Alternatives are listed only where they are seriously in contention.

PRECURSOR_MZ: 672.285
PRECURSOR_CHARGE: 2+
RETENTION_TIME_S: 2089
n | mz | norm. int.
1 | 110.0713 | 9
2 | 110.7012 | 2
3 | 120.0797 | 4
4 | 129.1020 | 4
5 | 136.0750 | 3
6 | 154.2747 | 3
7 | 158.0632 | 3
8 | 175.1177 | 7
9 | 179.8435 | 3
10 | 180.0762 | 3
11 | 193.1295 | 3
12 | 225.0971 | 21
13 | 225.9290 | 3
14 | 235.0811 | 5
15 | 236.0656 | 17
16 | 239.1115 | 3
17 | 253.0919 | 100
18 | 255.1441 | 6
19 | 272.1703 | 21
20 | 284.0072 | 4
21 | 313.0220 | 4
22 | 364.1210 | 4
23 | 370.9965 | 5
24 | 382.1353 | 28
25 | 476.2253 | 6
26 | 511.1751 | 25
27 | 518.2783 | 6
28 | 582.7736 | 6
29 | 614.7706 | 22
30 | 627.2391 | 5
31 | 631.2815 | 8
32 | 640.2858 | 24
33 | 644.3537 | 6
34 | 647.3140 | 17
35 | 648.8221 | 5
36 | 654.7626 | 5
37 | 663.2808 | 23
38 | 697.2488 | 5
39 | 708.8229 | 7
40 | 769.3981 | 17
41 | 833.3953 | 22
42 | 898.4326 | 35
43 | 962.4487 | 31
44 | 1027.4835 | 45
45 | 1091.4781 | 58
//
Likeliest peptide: DHEEWEM(ox)VPR
Probability: 0.99
Not ruled out: none
Modifications: oxidation on M7; Molecular formula: C57H82N16O20S; Backbone bonds with an ion: 8 of 9; Source protein: Starch-binding domain-containing protein 1 (STBD1, O95210); Position in protein: 199-208; Observed mass: 1342.555 Da
Interpreted peaks: b2 = 253.0919; y8 = 1091.4781; y8-CH4SO = 1027.4835; y7-CH4SO = 898.4326; b3 = 382.1353; b4 = 511.1751; precursor-CH4SO++ = 640.2858; precursor-H2O++ = 663.2808; y6 = 833.3953; y9++ = 614.7706; y2 = 272.1703; a2 = 225.0971; y5 = 647.3140; y6-CH4SO = 769.3981; imm H = 110.0713; y1 = 175.1177; y9-CH4SO++ = 582.7736; y2-NH3 = 255.1441; y4 = 518.2783; b5 = 697.2488; b2-H2O = 235.0811; b3-H2O = 364.1210

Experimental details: The origin of the sample is Homo sapiens. Fragmented by HCD.